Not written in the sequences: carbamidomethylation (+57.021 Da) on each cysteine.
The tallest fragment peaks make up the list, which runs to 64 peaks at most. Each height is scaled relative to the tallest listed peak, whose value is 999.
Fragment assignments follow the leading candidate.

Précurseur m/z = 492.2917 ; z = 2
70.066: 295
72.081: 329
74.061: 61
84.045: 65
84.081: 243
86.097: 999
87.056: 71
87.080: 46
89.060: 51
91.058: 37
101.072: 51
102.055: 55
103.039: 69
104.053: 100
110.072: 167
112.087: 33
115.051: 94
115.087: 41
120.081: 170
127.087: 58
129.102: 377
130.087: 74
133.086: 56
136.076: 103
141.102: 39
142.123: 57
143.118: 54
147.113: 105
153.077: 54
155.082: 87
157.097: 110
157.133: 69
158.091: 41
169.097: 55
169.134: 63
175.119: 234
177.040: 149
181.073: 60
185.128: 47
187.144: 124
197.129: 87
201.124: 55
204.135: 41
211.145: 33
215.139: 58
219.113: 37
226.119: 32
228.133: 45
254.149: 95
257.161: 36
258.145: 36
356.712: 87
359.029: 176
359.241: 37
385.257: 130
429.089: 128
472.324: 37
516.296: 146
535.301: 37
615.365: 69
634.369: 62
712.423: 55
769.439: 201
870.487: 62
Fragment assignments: 175.119 -> y1 +R | 385.257 -> y3 +PI | 516.296 -> y4 +M | 615.365 -> y5 +V | 712.423 -> y6 +P | 356.712 -> y6^2 | 769.439 -> y7 +G | 870.487 -> y8 +T | 215.139 -> b2 +LT | 158.091 -> y1-17 | 197.129 -> b2-18 | 254.149 -> b3-18 | 187.144 -> a2 | 127.087 -> internal GP-28 | 155.082 -> internal GP | 211.145 -> internal PI | 70.066 -> imm(P) | 72.081 -> imm(V) | 74.061 -> imm(T) | 86.097 -> imm(L/I) | 104.053 -> imm(M) | 112.087 -> imm(R-17)
Top hit: LTGPVMPIR, probability 99%
Mods: none
Chemical formula: C44H78N12O11S
Protein: Large ribosomal subunit protein eL13 (Rpl13, P47963)
Species: Mus musculus
Measured neutral mass: 982.569 Da
Peptide ends: one end was not made by the enzyme
Residues the ladder does not order: P7-I8

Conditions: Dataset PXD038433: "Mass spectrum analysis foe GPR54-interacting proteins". Taxonomy: Mus musculus. Sample conditions: strain: RAW264.7; material: macrophage cell line whole-cell lysate; time: 20 minutes; extract: anti-Gpr54 immunoprecipitation, on-bead tryptic digest. Enzymatic digestion was performed using trypsin. MS/MS on Q Exactive, fragmentation by HCD.